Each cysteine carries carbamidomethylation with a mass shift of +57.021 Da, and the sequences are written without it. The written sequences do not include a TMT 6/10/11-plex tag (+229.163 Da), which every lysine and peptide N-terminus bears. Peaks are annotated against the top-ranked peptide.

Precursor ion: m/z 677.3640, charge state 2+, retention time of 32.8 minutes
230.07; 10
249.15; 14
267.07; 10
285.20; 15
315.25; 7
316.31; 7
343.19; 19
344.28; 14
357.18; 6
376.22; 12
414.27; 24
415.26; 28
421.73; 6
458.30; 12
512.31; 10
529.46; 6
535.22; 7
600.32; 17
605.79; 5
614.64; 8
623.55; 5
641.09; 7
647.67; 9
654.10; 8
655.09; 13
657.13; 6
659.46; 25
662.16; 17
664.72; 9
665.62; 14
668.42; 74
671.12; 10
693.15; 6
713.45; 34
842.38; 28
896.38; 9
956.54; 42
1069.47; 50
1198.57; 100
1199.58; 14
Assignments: 285.20 y2 | 512.31 y4 | 641.09 y5 | 896.38 y8 | 343.19 b1 | 458.30 b2 | 529.46 b3 | 600.32 b4 | 713.45 b5 | 842.38 b6 | 956.54 b7 | 1069.47 b8 | 1198.57 b9 | 267.07 y2-H2O | 315.25 a1 | 668.42 precursor-H2O++ | 1199.58 b9 iso1
Assignment: LDAAIENIEH
Assignment confidence: firm
Modifications: only the fixed ones
Molecular formula: C56[13C]4H97N14[15N]O20
Monoisotopic mass: 1352.7139 Da
Mass error: -0.3 ppm
Matched intensity: 63%
Backbone bonds with an ion: 9 of 9
Protein match: Leucine-rich PPR motif-containing protein, mitochondrial (Lrpprc, Q6PB66)
Protein positions: 1191-1200
Protein's organism: Mus musculus

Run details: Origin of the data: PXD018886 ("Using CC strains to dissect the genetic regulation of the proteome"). The sample is from Mus musculus. Liver proteomes from male and female mice of 58 Collaborative Cross inbred strains were profiled to study genetic and sex regulation of protein abundance and map protein QTLs. Samples were multiplexed in twelve TMT11plex sets with a pooled reference channel, each fractionated before LC-MS/MS. Experimental condition: material: liver; strain: Collaborative Cross inbred strains (mixed); mixed: 10 Collaborative Cross mice of both sexes plus pooled reference channel. The proteins underwent trypsin digestion. These are CID spectra acquired on Orbitrap Fusion Lumos. The fragment scans are low resolution (about ±0.5 m/z).